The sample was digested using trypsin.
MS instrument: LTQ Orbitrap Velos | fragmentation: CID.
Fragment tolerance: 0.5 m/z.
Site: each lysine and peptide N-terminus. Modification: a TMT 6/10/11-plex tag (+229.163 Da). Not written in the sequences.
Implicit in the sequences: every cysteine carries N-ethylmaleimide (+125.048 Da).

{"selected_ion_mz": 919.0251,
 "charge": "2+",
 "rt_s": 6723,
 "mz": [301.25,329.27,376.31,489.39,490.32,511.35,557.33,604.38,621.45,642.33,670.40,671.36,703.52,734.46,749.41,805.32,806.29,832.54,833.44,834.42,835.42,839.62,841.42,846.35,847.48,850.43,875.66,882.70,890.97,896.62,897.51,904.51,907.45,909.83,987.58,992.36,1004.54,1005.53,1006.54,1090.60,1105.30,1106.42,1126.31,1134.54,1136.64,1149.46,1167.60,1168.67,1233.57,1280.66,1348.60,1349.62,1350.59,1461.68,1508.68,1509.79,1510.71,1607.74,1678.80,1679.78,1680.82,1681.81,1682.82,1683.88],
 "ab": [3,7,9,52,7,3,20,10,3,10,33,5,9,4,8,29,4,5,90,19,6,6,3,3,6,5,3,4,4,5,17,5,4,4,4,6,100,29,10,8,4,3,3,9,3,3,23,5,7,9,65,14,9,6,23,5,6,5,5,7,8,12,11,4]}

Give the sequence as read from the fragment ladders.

The neutral mass of the precursor (m/z 919.0251, 2+) is 1836.036 Da.

The y series goes from the C-terminus, and its starting value is water plus a proton (19.018):
y1 376.31: +357.29 = K(+229.16)
y2 489.39: +113.08 = L/I
y3 604.38: +114.99 = D
y4 703.52: +99.14 = V
y5 850.43: +146.91 = F
y6 907.45: +57.02 = G
y7 1004.54: +97.09 = P
y8 1167.60: +163.06 = Y
y9 1280.66: +113.06 = L/I
y10 1508.68: +228.02 = C(+125.05)
Final y -> MH+: 328.36 = V with the terminal +229.16

Beginning at a proton (1.007), read the b ions from the N-terminus:
b1 329.27: +328.26 = V with the terminal +229.16
b2 557.33: +228.06 = C(+125.05)
b3 670.40: +113.07 = L/I
b4 833.44: +163.04 = Y
b 1134.54: +301.10 = a gap consistent with D + W
b 1233.57: +99.03 = V
b 1348.60: +115.03 = D
b 1461.68: +113.08 = L/I
Gap between the last b ion and the whole peptide (MH+, less water): 357.35 = K(+229.16)

It matches VCLYPGFVDLK, which is 1836.026 Da by calculation. Caveat: nothing in these steps tells L from I.

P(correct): 99%
Labelled peaks:
* 301.25 = a1
* 329.27 = b1
* 376.31 = y1
* 489.39 = y2
* 490.32 = y2 M+1
* 557.33 = b2
* 604.38 = y3
* 642.33 = a3
* 670.40 = b3
* 671.36 = b3 M+1
* 703.52 = y4
* 805.32 = a4
* 832.54 = y5-H2O
* 833.44 = b4
* 834.42 = b4 M+1
* 850.43 = y5
* 907.45 = y6
* 1004.54 = y7
* 1005.53 = y7 M+1
* 1134.54 = b7
* 1167.60 = y8
* 1168.67 = y8 M+1
* 1233.57 = b8
* 1280.66 = y9
* 1348.60 = b9
* 1349.62 = b9 M+1
* 1461.68 = b10
* 1508.68 = y10
* 1509.79 = y10 M+1